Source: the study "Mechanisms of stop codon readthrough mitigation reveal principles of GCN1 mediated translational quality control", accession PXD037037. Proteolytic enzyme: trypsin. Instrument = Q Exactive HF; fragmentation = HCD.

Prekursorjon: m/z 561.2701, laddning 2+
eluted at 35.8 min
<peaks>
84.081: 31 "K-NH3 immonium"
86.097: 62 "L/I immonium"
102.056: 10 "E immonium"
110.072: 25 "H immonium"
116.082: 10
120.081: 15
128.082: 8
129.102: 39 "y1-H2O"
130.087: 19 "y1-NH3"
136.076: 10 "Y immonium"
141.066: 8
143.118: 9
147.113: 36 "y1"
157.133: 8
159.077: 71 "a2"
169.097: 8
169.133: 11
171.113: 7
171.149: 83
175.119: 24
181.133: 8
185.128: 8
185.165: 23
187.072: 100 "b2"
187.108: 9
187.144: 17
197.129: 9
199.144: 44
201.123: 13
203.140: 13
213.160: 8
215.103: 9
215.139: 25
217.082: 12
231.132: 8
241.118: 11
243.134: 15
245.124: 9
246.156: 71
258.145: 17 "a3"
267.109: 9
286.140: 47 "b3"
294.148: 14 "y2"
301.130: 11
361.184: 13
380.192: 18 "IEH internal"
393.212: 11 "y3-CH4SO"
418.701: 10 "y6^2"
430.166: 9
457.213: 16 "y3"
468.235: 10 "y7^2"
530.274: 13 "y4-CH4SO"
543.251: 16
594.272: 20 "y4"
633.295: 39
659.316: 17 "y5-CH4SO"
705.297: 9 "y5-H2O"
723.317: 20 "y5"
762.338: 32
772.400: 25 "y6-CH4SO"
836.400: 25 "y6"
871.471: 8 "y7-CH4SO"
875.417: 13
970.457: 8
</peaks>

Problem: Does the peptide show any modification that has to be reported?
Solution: Yes, namely oxidation on M8.

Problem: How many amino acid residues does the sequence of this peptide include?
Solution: The peptide has 9 residues.

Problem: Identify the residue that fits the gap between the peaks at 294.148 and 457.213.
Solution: A residue mass of 163.063, that of tyrosine (Y), matches the observed gap of 163.065.

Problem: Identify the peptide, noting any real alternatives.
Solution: DAVIEHYM(ox)K, 99%

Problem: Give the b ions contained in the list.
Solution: b2 and b3.

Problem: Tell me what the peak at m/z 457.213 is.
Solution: m/z 457.213 is labelled y3, which refers to the last 3 residues (YMK), charge 1+.